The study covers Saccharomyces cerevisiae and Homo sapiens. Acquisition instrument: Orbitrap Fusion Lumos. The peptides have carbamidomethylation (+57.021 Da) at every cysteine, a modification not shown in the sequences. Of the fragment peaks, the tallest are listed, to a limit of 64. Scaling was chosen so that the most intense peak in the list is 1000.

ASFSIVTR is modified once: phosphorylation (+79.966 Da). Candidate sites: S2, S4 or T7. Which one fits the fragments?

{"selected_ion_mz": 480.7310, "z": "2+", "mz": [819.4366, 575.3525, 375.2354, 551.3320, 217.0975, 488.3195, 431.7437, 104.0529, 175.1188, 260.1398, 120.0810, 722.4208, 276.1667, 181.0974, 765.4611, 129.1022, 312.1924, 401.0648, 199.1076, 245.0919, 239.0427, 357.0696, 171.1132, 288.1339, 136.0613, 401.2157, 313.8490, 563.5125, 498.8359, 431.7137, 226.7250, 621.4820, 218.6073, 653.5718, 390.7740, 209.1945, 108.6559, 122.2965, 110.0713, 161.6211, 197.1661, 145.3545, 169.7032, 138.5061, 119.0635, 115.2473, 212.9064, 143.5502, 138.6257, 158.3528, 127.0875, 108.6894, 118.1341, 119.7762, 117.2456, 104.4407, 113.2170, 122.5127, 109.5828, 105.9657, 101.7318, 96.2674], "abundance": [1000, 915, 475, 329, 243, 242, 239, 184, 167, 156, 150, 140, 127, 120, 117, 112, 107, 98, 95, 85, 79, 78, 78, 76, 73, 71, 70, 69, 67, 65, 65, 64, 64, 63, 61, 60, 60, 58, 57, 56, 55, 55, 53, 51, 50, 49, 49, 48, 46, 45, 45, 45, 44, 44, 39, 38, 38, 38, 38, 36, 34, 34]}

With the modification on S2 there is a fit to b2 at 239.0427, y5 at 575.3525 and y6 at 722.4208; with it on S4 there is not. Looking at y3 at 375.2354, y4 at 488.3195 and y5 at 575.3525, the match is with S2, not with T7. Localized to S2: AS(+79.97)FSIVTR.

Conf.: 0.99
Fragment annotation:
175.12 → y1
276.17 → y2
375.24 → y3
488.32 → y4
575.35 → y5
722.42 → y6
239.04 → b2
288.13 → b3-H3PO4
431.74 → prec-H3PO4^2
120.08 → imm F